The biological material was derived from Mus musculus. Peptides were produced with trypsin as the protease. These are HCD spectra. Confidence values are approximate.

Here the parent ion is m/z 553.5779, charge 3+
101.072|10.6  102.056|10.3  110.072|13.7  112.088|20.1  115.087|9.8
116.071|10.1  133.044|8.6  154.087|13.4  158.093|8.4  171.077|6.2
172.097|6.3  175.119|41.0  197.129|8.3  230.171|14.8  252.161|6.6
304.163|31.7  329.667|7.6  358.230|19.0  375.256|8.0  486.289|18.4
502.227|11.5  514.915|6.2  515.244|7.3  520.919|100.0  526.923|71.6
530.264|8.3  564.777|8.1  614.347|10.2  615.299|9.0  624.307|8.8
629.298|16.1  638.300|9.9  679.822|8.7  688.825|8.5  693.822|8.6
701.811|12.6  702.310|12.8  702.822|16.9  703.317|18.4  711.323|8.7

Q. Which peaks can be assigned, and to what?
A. y1 +R (175.119); y2 +E (304.163); b1 +(tmt)-Q (358.230); b2 +Q (486.289); b3 +Q (614.347); b6^2 +C(cam)ER (530.264); y1-NH3 (158.093); y4-H3PO4 (502.227); y5-H3PO4^2 (329.667); b7-H3PO4^2 (564.777); b8-H3PO4^2 (629.298); b9-H3PO4^2 (693.822); precursor-H3PO4^3 (520.919); immonium Q (101.072); immonium E (102.056); immonium R-NH3 (112.088); immonium C(cam) (133.044); whole tag (230.171)

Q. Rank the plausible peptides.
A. (tmt)-QQQC(cam)ERS(ph)EER
Est. probability: 99%

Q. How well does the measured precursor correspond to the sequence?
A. The calculated m/z equals 553.5767; accordingly, the error equals +2.2 ppm.